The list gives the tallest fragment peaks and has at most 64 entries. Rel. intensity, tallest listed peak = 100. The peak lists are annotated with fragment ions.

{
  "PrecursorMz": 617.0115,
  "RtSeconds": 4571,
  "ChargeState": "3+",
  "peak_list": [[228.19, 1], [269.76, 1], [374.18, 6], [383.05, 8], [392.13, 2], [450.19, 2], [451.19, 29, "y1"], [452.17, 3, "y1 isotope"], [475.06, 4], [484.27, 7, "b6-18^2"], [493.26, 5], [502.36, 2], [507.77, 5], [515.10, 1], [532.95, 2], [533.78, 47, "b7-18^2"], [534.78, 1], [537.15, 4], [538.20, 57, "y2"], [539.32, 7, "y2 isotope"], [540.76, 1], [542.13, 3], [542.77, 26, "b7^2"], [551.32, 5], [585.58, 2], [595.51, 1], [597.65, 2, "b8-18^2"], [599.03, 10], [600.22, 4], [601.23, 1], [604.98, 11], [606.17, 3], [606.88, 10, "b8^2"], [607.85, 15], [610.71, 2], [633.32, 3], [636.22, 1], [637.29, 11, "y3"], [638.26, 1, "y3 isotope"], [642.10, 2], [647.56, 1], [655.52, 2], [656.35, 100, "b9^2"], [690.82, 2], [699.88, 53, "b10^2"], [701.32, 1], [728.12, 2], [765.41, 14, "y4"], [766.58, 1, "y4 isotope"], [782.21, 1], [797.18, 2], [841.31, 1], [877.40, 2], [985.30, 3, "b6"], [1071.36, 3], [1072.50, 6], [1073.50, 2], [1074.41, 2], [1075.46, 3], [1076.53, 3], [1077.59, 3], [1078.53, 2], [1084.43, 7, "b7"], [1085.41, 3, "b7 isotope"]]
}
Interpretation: [TMTpro]-DTFESTVQVSK[TMTpro]
Probability correct: 99%
Alternative assignments: n/a
Modifications: a TMTpro tag on the N-terminus and a TMTpro tag on K11
Elemental formula: C69[13C]14H135N15[15N]4O27
Precursor mass error: +0.0 ppm
Share of listed intensity explained: 72%
Bond coverage: 5 of 10
Protein: Phosphatidylinositol-3,5-bisphosphate 3-phosphatase MTMR14 (MTMR14, Q8NCE2)
Position in protein: 102-112
Protein's organism: Homo sapiens
Stretches of unproven order: D1-T6

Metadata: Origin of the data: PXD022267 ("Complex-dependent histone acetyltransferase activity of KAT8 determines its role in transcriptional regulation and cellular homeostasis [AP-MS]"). The sample was prepared from Homo sapiens. Cleavage enzyme: trypsin. Fragmentation by CID; spectra measured on Orbitrap Fusion Lumos. Fragment m/z values are accurate only to about 0.5.